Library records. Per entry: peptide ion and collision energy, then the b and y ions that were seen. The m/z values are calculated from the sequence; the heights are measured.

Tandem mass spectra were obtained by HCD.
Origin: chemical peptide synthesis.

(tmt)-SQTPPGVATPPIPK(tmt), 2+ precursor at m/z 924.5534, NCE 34
317.202 8 b1
376.276 5 y1
445.261 22 b2
473.328 100 y2
546.308 38 b3
586.413 3 y3
643.361 1 b4
651.903 15 y11 2+
683.465 5 y4
780.518 33 y5
797.435 4 b6
881.566 3 y6
896.504 6 b7
952.603 2 y7
967.541 6 b8
1068.589 11 b9
1205.745 2 y10
1302.798 4 y11
1375.778 2 b12

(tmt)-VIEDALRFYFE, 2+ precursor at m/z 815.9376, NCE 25
148.060 3 y1
295.129 15 y2
329.239 43 b1
442.323 19 b2
458.192 3 y3
513.811 30 b7 2+
571.365 15 b3
587.345 12 b8 2+
605.261 5 y4
668.877 27 b9 2+
686.392 100 b4
742.411 72 b10 2+
757.429 7 b5
761.362 5 y5
870.513 5 b6
945.483 57 y7
1060.510 8 y8
1189.552 8 y9
1336.746 5 b9

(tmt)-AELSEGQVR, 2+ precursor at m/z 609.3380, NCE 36
175.119 100 y1
274.187 10 y2
301.207 40 b1
430.250 64 b2
459.267 94 y4
543.334 50 b3
588.310 24 y5
630.366 59 b4
675.342 30 y6
759.409 72 b5
788.426 49 y7
816.430 41 b6
917.469 41 y8
944.489 81 b7
1043.557 30 b8

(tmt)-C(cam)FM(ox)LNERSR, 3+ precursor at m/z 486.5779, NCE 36
175.119 41 y1
209.630 39 y3 2+
262.151 23 y2
274.151 11 y4 2+
331.172 10 y5 2+
387.714 15 y6 2+
390.201 79 b1
418.252 8 y3
534.766 1 y8 2+
537.269 100 b2
547.295 6 y4
598.791 4 b7 2+
661.338 8 y5
684.305 17 b3
774.422 4 y6
797.389 7 b4
911.432 1 b5

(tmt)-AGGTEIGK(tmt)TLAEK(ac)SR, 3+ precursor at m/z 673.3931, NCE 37
175.119 84 y1
262.151 15 y2
301.207 57 b1
358.229 15 b2
432.257 75 y3
516.298 24 b4
561.299 18 y4
586.856 57 b8 2+
602.367 19 y8 2+
630.877 40 y9 2+
632.336 40 y5
637.379 64 b9 2+
645.341 100 b5
687.419 73 y10 2+
693.922 59 b10 2+
729.440 58 b11 2+
745.420 32 y6
751.941 11 y11 2+
758.425 30 b6
793.961 97 b12 2+
802.464 74 y12 2+
815.446 12 b7
830.975 13 y13 2+
846.468 46 y7
859.486 68 y14 2+
879.014 26 b13 2+
922.530 82 b14 2+
1260.747 14 y9

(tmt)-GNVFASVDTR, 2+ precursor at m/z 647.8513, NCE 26
175.119 5 y1
276.167 100 y2
287.192 1 b1
401.235 3 b2
500.303 6 b3
647.371 35 b4
718.409 6 b5
795.400 3 y7
805.441 5 b6
894.468 1 y8
904.509 3 b7
1019.536 64 b8
1120.584 2 b9

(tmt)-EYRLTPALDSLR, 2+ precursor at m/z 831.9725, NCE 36
175.119 84 y1
288.203 8 y2
359.213 16 b1
375.235 100 y3
522.276 8 b2
530.803 8 b7 2+
571.338 4 y10 2+
587.345 4 b8 2+
603.346 4 y5
644.859 40 b9 2+
652.870 52 y11 2+
678.377 12 b3
688.375 12 b10 2+
744.917 12 b11 2+
771.436 20 y7
791.461 44 b4
872.484 12 y8
985.568 16 y9
1060.599 4 b7
1173.683 8 b8
1288.710 68 b9
1488.826 16 b11

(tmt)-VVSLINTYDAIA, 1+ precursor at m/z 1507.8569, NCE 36
329.239 65 b1
428.307 48 b2
515.339 100 b3
628.423 75 b4
741.507 38 b5
855.550 25 b6
956.598 8 b7
1119.661 1 b8
1234.688 15 b9
1305.725 4 b10

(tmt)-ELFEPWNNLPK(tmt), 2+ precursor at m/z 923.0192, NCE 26
359.213 19 b1
376.276 6 y1
472.297 19 b2
473.328 100 y2
549.319 4 y7 2+
586.413 13 y3
619.365 26 b3
700.456 10 y4
748.408 94 b4
814.498 9 y5
845.461 4 b5
1000.578 4 y6
1031.540 9 b6
1097.630 82 y7
1145.583 9 b7
1226.673 16 y8
1259.626 17 b8
1372.710 51 b9
1373.741 33 y9
1486.826 9 y10

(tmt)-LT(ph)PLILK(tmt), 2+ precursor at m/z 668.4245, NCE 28
343.254 7 b1
376.276 8 y1
489.360 8 y2
524.268 49 b2
602.444 4 y3
734.405 2 b4
812.581 100 y5
847.489 3 b5
960.573 1 b6

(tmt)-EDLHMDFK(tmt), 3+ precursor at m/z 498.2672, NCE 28
362.695 83 b4 2+
376.276 100 y1
385.209 4 y4 2+
428.215 11 b5 2+
453.739 18 y5 2+
474.240 72 b2
485.729 44 b6 2+
510.281 43 y6 2+
523.344 41 y2
559.263 2 b7 2+
567.794 1 y7 2+
587.324 54 b3
638.371 53 y3
724.383 13 b4
769.412 43 y4